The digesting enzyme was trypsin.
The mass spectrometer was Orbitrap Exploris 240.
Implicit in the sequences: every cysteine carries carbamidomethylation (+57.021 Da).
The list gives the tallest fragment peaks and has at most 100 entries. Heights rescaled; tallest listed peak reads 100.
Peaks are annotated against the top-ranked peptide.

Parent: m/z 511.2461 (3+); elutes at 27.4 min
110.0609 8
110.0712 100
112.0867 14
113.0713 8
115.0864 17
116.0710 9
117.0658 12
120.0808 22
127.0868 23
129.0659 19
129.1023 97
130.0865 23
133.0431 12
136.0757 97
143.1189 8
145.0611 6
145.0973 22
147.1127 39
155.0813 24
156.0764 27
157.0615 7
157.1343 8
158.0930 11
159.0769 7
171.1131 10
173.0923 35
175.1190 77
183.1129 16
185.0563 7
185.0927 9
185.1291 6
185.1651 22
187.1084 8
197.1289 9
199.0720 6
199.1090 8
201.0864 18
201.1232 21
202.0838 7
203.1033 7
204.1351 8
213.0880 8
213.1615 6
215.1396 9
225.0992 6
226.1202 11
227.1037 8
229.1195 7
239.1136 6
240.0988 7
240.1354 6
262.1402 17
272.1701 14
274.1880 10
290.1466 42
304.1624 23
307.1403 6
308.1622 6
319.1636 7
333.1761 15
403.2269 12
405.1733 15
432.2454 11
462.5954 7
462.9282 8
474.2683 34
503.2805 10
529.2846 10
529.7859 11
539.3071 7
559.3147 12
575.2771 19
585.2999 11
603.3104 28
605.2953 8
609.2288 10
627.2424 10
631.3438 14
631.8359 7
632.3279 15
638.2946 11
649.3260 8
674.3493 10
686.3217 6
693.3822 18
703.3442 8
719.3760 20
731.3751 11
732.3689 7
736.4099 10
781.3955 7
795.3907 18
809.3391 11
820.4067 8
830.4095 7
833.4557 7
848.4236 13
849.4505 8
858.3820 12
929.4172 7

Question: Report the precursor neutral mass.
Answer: The neutral mass is 1530.716 Da, from (m/z − 1.00728) × 3.

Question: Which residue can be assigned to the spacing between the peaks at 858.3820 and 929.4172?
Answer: Subtraction gives 71.0352, which matches the residue mass of alanine (A) (71.0371).

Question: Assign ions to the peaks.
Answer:
ion	m/z
y1 +R	175.1190
y2 +E	304.1624
y3 +V	403.2269
y4 +A	474.2683
y5 +E	603.3104
y6 +A	674.3493
y7 +G	731.3751
b2 +IG	171.1131
b7	638.2946
b9 +YG	858.3820
b10 +A	929.4172
y1-NH3	158.0930
y5-H2O	585.2999
b3-H2O	240.1354
a2	143.1189
imm H	110.0712
imm R-NH3	112.0867
imm Y	136.0757

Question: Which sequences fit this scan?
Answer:
* IGSHGGEYGAEAVER (90%)
Probably mixed in: ATEGMVVADK/2 at m/z 510.75, with y1 147.1127, b2 173.0923, y2 262.1402, y3 333.1761, y4 432.2454, y7 719.3760, y8 848.4236